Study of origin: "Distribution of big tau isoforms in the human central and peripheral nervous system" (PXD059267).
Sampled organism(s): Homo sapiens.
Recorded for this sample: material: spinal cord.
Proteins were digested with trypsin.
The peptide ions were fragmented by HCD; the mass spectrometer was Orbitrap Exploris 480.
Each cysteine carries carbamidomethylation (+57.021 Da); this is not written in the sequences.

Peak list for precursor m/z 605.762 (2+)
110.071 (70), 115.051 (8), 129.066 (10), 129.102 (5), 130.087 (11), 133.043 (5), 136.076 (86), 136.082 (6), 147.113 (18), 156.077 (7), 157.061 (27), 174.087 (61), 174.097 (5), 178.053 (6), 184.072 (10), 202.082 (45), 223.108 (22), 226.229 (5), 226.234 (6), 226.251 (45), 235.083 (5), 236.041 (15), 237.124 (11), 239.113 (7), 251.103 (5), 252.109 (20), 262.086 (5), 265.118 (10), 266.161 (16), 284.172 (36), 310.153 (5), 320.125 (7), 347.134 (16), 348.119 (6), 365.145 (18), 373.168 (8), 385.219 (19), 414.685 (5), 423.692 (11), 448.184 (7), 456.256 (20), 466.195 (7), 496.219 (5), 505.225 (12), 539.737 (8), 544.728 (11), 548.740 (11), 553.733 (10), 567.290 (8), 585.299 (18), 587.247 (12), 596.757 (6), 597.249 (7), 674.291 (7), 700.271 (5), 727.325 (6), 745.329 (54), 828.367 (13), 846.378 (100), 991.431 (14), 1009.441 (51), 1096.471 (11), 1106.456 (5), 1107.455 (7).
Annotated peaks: {"147.113": "y1 +K", "284.172": "y2 +H", "385.219": "y3 +T", "456.256": "y4 +A", "585.299": "y5 +E", "745.329": "y6 +C", "373.168": "y6++", "846.378": "y7 +T", "423.692": "y7++", "1009.441": "y8 +Y", "505.225": "y8++", "1096.471": "y9 +S", "548.740": "y9++", "202.082": "b2 +NS", "365.145": "b3 +Y", "466.195": "b4 +T", "129.102": "y1-H2O", "130.087": "y1-NH3", "266.161": "y2-H2O", "567.290": "y5-H2O", "727.325": "y6-H2O", "828.367": "y7-H2O", "414.685": "y7-H2O++", "991.431": "y8-H2O", "496.219": "y8-H2O++", "539.737": "y9-H2O++", "184.072": "b2-H2O", "347.134": "b3-H2O", "348.119": "b3-NH3", "448.184": "b4-H2O", "174.087": "a2", "596.757": "prec-H2O++", "597.249": "prec-NH3++", "223.108": "int(SY-CO)", "237.124": "int(YT-CO)", "239.113": "int(TH)", "251.103": "int(SY)", "262.086": "int(TC)", "265.118": "int(YT)", "310.153": "int(ATH)", "110.071": "immonium H", "133.043": "immonium C(cam)", "136.076": "immonium Y"}
Peptide call: NSYTCEATHK
Confidence: high
Next best: none close
Formula: C49H75N15O19S
Calculated monoisotopic mass: 1209.5084 Da
Share of listed intensity explained: 79%
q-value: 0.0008
Observed mass: 1209.509 Da
Cleavage: one end was not made by the enzyme